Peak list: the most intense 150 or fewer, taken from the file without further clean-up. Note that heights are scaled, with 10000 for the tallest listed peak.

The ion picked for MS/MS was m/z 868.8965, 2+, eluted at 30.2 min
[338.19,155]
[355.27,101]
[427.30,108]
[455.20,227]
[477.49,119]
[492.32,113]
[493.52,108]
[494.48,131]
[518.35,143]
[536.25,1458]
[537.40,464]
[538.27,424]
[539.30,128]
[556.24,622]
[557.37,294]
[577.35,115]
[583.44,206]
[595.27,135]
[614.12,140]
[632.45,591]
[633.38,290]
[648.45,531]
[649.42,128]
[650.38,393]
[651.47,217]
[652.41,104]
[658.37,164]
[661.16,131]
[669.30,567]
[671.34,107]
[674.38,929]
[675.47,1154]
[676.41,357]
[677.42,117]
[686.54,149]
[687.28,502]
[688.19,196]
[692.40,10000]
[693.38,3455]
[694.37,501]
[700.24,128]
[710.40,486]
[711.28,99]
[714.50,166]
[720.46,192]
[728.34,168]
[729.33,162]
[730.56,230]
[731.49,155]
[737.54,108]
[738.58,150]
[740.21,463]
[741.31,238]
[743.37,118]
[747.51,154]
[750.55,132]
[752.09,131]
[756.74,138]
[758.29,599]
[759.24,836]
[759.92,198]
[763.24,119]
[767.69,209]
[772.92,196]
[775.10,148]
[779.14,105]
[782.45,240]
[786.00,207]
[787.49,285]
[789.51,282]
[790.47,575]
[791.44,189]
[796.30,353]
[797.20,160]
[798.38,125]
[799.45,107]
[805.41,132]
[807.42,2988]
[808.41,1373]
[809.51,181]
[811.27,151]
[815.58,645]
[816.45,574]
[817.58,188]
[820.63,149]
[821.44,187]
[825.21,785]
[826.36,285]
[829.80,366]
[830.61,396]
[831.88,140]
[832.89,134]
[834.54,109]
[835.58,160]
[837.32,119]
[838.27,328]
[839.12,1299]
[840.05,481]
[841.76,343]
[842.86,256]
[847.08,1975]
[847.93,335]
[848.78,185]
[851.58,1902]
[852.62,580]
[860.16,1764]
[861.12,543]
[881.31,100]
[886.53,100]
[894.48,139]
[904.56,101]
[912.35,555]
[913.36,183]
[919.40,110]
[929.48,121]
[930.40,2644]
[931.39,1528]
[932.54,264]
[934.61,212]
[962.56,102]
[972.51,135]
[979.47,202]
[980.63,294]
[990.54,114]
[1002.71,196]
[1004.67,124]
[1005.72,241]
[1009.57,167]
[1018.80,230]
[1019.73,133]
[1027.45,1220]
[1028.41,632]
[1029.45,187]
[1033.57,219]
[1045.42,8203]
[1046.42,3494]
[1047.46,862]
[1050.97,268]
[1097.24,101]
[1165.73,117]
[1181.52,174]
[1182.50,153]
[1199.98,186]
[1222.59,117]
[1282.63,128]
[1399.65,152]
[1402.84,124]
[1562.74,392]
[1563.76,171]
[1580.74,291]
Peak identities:
  455.20 b4
  556.24 b5
  557.37 b5 isotope
  669.30 b6-H2O
  674.38 y5-H2O
  675.47 y5-NH3
  676.41 y5-NH3 isotope
  687.28 b6
  688.19 b6 isotope
  692.40 y5
  693.38 y5 isotope
  710.40 y12++
  758.29 b7
  759.24 y13++
  789.51 y6-H2O
  790.47 y6-NH3
  791.44 y6-NH3 isotope
  807.42 y6
  808.41 y6 isotope
  860.16 p-H2O++
  912.35 b9-H2O
  913.36 b9-H2O isotope
  930.40 b9
  931.39 b9 isotope
  979.47 y8
  1027.45 b10-H2O
  1028.41 b10-H2O isotope
  1033.57 y9-NH3
  1045.42 b10
  1046.42 b10 isotope
  1562.74 b14
  1563.76 b14 isotope
Leading candidate: YGPHTMAGDDPTRYR [almost certain]
Theoretical neutral mass: 1735.7737 Da | Explained intensity: 60% | Cleavages seen: 9 of 14 | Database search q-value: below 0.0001 | Protein match: Pyruvate dehydrogenase E1 component subunit alpha (pdhA, P60089) | Protein positions: 270-284 | Measured neutral mass: 1735.778 Da | Residues whose order the peaks leave open: Y1-G2, G8-D9, P11-Y14

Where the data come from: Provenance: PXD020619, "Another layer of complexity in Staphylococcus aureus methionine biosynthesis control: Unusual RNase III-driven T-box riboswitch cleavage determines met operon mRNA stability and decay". The sample was taken from Staphylococcus aureus subsp. aureus str. Newman. Sample conditions: strain: Newman; material: cells; medium: chemically defined medium without methionine; treatment: methionine addition after methionine deprivation; dose: 10 mM methionine; time: 240 min after methionine addition; method: Orbitrap Elite, label-free. Enzymatic digestion was performed using trypsin. Method used for fragmentation: CID. Expect fragment mass errors of up to 0.5 m/z.